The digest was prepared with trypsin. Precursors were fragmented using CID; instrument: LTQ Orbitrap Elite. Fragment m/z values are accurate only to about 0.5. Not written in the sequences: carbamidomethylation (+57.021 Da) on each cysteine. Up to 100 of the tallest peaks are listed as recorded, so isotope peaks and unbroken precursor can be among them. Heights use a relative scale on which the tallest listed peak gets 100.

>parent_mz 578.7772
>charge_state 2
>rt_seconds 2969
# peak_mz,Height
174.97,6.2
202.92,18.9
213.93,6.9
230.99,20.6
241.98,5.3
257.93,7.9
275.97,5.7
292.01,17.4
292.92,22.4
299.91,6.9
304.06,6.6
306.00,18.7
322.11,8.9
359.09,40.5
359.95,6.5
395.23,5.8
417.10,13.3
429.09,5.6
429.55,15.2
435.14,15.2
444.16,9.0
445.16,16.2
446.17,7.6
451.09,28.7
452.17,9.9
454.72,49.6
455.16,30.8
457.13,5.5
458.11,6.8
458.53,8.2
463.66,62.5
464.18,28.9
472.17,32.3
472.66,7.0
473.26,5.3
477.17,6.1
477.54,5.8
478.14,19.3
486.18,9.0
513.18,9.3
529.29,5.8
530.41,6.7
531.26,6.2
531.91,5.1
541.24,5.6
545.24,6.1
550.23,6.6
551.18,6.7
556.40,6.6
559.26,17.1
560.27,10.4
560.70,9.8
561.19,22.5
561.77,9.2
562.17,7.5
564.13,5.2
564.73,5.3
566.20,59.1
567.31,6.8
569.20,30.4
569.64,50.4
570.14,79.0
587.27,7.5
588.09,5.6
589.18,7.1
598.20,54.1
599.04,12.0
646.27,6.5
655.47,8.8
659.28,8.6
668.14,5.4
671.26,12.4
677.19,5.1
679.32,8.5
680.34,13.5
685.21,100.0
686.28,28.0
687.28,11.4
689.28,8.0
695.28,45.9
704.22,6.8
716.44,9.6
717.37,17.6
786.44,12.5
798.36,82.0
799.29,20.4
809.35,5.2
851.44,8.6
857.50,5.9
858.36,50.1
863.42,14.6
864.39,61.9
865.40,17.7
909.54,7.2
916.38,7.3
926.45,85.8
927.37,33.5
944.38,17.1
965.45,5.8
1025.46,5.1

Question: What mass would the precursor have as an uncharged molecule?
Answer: It comes to 1155.540 Da, via (m/z − 1.00728) × 2.

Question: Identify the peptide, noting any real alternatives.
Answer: MVQLSYEMR (prob. 99%)

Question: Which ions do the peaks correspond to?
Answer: y1 (174.97), b2 (230.99), y2 (306.00), b3 (359.09), b3 M+1 (359.95), y3-H2O (417.10), y3 (435.14), a4 (444.16), y7++ (463.66), b4 (472.17), y8++ (513.18), b5-H2O (541.24), b5 (559.26), parent-H2O++ (569.64), y4 (598.20), y4 M+1 (599.04), y5-NH3 (668.14), y5 (685.21), y5 M+1 (686.28), b6-H2O (704.22), y6 (798.36), y6 M+1 (799.29), b7 (851.44), y7 (926.45), y7 M+1 (927.37), y8 (1025.46)